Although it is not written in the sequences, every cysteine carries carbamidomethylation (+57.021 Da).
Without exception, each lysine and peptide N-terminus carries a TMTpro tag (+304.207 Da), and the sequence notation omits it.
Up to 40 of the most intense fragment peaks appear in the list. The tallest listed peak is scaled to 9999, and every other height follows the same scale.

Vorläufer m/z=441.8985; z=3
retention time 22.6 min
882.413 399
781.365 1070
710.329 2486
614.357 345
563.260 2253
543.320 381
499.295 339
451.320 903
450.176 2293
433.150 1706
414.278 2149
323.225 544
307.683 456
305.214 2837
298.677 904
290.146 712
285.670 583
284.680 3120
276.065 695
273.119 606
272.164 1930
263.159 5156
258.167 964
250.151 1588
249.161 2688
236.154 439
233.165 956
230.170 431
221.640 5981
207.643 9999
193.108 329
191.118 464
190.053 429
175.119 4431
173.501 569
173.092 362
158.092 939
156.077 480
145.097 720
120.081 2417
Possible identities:
1. HTAFICDR (0.99)
Modifications: only the fixed ones
Calculated mass: 1322.6726 Da
Mass error: +0.8 ppm
Explained intensity: 62%
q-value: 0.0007
Organism: Rattus norvegicus
Observed mass: 1322.674 Da
Fragment ions: 175.12 (y1), 290.15 (y2), 450.18 (y3), 563.26 (y4), 710.33 (y5), 781.37 (y6), 882.41 (y7), 221.64 (b1^2), 543.32 (b2), 272.16 (b2^2), 614.36 (b3), 307.68 (b3^2), 158.09 (y1-NH3), 273.12 (y2-NH3), 433.15 (y3-NH3), 263.16 (b2-H2O^2), 298.68 (b3-H2O^2), 414.28 (a1), 145.10 (internal TA-CO), 173.09 (internal TA), 276.07 (internal CD), 120.08 (immonium F), 305.21 (intact tag)

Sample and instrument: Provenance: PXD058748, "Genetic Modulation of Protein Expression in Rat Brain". Source organism: Rattus norvegicus. Recorded for this sample: material: whole brain. The protein sample was treated with trypsin for digestion. Instrument and fragmentation method: Orbitrap Fusion, HCD.